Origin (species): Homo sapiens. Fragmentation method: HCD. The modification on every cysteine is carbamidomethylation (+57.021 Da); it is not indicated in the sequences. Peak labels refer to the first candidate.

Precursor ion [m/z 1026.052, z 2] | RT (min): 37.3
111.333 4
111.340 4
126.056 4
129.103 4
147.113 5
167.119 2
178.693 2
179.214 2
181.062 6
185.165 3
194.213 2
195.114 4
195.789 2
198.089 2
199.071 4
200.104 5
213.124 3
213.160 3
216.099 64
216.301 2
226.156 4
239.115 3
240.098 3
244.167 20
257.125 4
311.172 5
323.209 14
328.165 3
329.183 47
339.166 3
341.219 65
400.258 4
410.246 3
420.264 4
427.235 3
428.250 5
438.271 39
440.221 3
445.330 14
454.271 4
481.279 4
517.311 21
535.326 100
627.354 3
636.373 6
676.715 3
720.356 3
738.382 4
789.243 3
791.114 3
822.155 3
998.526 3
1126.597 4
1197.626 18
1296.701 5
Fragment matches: y1-H2O 129.103; y1 147.113; internal-PP-CO 167.119; internal-LV-CO 185.165; internal-PP 195.114; b2-H2O 198.089; b2-NH3 199.071; internal-AQ 200.104; internal-LV 213.160; b2 216.099; y2-H2O 226.156; y2 244.167; internal-QQ 257.125; b3-H2O 311.172; y3-H2O 323.209; internal-AQQ 328.165; b3 329.183; y3 341.219; a4 400.258; b4-H2O 410.246; y4-H2O 420.264; internal-VAQQ 427.235; b4 428.250; y4 438.271; b5-H2O 481.279; y5 535.326; b6 627.354; y6 636.373; b7-NH3 738.382; y9 998.526; y10 1126.597; y11 1197.626; y12 1296.701
Ranked matches:
* SQLVAQQVAQQYATPPPPK | almost certain, 99%
Mods: none; Elemental formula: C92H147N25O28; Explained intensity: 83%; Precursor neutral mass: 2050.089 Da